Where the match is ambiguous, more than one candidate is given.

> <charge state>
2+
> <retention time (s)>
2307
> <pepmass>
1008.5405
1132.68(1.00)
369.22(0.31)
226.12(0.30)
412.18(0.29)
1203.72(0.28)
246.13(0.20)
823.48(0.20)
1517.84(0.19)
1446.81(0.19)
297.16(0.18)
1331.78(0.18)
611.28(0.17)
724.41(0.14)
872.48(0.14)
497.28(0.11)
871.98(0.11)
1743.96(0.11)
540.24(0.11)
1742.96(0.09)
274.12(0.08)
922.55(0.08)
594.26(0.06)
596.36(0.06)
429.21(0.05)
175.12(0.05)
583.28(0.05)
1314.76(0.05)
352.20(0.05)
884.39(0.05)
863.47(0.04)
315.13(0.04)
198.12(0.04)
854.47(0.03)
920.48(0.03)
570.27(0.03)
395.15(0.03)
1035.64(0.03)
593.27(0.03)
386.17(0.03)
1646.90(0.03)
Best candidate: C[Carbamidomethyl]LPQADQAPLVVQVQPPR
Reliability: high
PTMs: carbamidomethylation on C1
Chemical formula: C88H146N26O26S
Calculated monoisotopic mass: 2015.0622 Da
Backbone bonds with an ion: 14 of 17
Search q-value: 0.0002
Observed mass: 2015.066 Da
Order taken from the database: C1-L2, P3-Q4
Peak annotations:
175.12 y1
198.12 internal PQ-CO
226.12 internal PQ
246.13 a2
274.12 b2
297.16 internal PQA
315.13 internal QAD
352.20 y3-NH3
369.22 y3
386.17 internal ADQA
412.18 internal PQAD
497.28 y4
540.24 internal PQADQ
570.27 b5
596.36 y5
611.28 internal PQADQA
724.41 y6
823.48 y7
863.47 y16-NH3++
871.98 y16++
872.48 y16++ isotope
884.39 b8
922.55 y8
1035.64 y9
1132.68 y10
1203.72 y11
1314.76 y12-NH3
1331.78 y12
1446.81 y13
1517.84 y14
1742.96 y16
1743.96 y16 isotope

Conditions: The origin of the sample is Sus scrofa domesticus. Proteins were cut into peptides with trypsin. The instrument in this experiment was Q Exactive HF; ions were fragmented by HCD.